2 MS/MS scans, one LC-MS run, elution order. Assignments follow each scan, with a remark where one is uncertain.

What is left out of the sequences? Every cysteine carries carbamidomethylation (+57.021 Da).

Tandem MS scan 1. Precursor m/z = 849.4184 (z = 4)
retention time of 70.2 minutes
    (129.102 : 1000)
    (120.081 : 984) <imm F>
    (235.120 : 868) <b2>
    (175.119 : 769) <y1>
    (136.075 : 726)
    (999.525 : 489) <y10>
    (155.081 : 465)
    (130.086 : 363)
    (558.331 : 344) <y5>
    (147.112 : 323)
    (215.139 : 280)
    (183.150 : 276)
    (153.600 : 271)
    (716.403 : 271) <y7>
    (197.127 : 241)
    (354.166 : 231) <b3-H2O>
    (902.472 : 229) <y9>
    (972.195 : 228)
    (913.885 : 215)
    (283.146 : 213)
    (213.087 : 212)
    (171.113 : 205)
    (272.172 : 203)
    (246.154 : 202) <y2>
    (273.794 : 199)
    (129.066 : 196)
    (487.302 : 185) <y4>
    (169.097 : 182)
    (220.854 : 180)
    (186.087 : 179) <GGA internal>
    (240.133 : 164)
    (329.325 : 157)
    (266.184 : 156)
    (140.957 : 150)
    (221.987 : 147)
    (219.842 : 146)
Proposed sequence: HPHNIDFHSVTGMHGGASDLLVAPGESAAIQAR with an M+2 precursor (fair) / HPHN(+0.98)IDFHSVTGMHGGASDLLVAPGESAAIQAR with an M+1 precursor (speculative)
The extra dalton could be deamidation or an isotope peak.
From protein: Putative Nitrite reductase (NO-forming) (BN381_80376, R4Z731)

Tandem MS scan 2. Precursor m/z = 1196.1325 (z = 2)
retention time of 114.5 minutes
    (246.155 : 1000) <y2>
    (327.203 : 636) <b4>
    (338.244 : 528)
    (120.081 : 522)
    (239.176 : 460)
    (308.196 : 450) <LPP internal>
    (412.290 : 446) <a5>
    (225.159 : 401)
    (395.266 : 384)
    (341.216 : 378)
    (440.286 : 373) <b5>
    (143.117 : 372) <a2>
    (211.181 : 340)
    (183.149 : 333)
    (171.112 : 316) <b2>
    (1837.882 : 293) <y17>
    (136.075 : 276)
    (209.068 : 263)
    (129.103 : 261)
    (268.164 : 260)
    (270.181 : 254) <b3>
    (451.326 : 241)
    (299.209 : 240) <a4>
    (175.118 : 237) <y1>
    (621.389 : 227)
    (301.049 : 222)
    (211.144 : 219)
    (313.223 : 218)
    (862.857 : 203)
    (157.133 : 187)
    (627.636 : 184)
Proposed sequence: GIVGILPPLPPGCLSTVWGDDAR with an M+1 precursor (good)
Mods: only the fixed ones; Explained intensity: 43%; Order not shown by the fragments: G1-I2, P7-D21

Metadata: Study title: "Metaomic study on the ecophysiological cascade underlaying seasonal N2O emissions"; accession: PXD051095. Bead-beating in TEAB/NaDOC/B-PER, TCA precipitation, urea, DTT/IAA, trypsin digestion, HLB SPE; nanoLC C18 150-min gradient on Q Exactive Plus, DDA top10 HCD. Sample conditions: organism: wastewater treatment plant microbial community; extract: total protein, tryptic peptides. Proteolysis: trypsin. Recorded with HCD fragmentation (instrument: Q Exactive Plus).